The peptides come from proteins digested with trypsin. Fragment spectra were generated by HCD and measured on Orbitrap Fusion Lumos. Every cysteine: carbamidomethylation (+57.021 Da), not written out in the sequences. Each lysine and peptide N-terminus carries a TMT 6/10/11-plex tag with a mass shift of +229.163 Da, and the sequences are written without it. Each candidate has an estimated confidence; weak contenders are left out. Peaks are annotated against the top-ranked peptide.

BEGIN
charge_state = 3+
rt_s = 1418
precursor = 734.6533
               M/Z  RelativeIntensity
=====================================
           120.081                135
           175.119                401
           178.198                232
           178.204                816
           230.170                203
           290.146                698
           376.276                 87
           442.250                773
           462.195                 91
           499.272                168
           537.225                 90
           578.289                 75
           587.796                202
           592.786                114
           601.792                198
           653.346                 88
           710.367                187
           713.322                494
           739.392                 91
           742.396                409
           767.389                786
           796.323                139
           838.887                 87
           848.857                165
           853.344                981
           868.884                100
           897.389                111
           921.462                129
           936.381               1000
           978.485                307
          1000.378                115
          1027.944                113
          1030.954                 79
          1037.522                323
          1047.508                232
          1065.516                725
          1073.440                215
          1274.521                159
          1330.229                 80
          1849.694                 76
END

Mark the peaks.
y1 +R	175.119
y2 +D	290.146
y4 +GD	462.195
y7 +GNY	796.323
y8 +G	853.344
y9 +M(+15.99)	1000.378
b2 +PD	442.250
b3 +G	499.272
b5 +PG	653.346
b6 +G	710.367
b7 +G	767.389
b9 +PG	921.462
b10 +G	978.485
b11 +S	1065.516
b12++ +H	601.792
y9-CH4SO	936.381
y10-CH4SO	1073.440
y13-CH4SO	1274.521
b11-H2O	1047.508
b12-H2O++	592.786
a7	739.392
a11	1037.522
precursor-CH4SO+++	713.322
whole tag	230.170

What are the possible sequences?
PDGPGGGPGGSHM(+15.99)GGNYGDDR
Chance of being right: 99%
Close rivals: -

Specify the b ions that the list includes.
b2, b3, b5, b6, b7, b9, b10, b11 and b12.

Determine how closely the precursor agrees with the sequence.
theoretical_mz=734.6538; error=-0.6 ppm.

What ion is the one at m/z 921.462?
The peak at m/z 921.462 is b9: the first 9 residues (PDGPGGGPG), charge 1+.

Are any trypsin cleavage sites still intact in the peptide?
No site was missed.